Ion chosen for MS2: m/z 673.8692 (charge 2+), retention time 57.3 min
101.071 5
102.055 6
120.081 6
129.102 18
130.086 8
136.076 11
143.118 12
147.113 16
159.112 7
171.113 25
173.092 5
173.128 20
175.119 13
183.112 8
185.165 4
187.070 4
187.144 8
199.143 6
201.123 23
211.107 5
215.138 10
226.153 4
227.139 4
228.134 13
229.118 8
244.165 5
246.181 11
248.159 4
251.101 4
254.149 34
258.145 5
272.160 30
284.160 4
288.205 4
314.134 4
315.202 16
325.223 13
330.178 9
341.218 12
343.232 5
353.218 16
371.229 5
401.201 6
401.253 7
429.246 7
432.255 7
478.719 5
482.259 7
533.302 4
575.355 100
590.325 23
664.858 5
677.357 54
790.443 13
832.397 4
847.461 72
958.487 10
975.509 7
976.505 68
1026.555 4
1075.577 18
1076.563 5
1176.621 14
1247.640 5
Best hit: VATVQ(deam)GLSGTGSLR, 99%
Mods: deamidation on Q5 | Theoretical neutral mass: 1345.7201 Da | Precursor error: +2.7 ppm | Intensity explained: 61% | Bonds covered: 11 of 13 | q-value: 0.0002
Assignments:
143.118 → a2
171.113 → b2
173.092 → internal-AT
173.128 → internal-TV-CO
175.119 → y1
183.112 → internal-TV-H2O
187.070 → internal-Q(deam)G
201.123 → internal-TV
229.118 → internal-VQ(deam)
244.165 → a3
254.149 → b3-H2O
258.145 → internal-GLS
272.160 → b3
288.205 → y2
330.178 → y7-H2O²⁺
343.232 → a4
353.218 → b4-H2O
371.229 → b4
401.201 → internal-ATVQ(deam)
432.255 → y4
482.259 → b5-H2O
533.302 → y5
590.325 → y6
664.858 → p-H2O²⁺
677.357 → y7
790.443 → y8
847.461 → y9
958.487 → y10-H2O
976.505 → y10
1075.577 → y11
1176.621 → y12

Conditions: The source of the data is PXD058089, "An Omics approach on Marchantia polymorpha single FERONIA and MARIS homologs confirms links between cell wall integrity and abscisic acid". The sample was prepared from Marchantia polymorpha. The sample: run type: fraction series; material: thallus with rhizoids; pooled conditions: Tak-1, Tak-2, Mpfer-1, Mpmri-1; extract: strong cation exchange fractionation; fraction: SCX fraction 5. Digestion was done with trypsin. Instrument and fragmentation method: Q Exactive Plus, HCD.